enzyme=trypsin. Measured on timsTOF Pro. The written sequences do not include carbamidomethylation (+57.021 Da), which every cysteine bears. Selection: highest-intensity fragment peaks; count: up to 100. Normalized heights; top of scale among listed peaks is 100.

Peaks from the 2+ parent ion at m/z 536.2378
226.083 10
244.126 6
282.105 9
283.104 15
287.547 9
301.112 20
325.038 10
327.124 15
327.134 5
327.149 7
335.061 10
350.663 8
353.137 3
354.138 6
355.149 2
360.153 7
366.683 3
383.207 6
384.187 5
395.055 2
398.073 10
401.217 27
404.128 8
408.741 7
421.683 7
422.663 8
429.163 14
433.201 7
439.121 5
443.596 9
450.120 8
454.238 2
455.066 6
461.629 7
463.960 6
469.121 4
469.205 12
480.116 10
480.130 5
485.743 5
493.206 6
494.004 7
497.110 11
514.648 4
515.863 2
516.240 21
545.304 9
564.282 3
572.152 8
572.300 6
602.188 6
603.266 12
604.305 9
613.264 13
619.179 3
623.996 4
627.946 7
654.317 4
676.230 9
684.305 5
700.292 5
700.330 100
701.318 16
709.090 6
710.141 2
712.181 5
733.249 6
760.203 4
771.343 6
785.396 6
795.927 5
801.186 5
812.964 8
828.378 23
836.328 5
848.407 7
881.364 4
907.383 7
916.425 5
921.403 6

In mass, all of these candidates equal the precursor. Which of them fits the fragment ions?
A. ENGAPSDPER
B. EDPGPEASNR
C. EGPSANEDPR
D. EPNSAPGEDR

A fits best.

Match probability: 0.99
Fragment annotation:
| m/z | ion |
|---|---|
| 226.08 | b2-H2O |
| 283.10 | b3-H2O |
| 301.11 | b3 |
| 350.66 | y6 2+ |
| 354.14 | b4-H2O |
| 383.21 | y3-H2O |
| 384.19 | y3-NH3 |
| 401.22 | y3 |
| 429.16 | SDPE internal |
| 469.21 | b5 |
| 516.24 | y4 |
| 603.27 | y5 |
| 700.33 | y6 |
| 828.38 | y8 |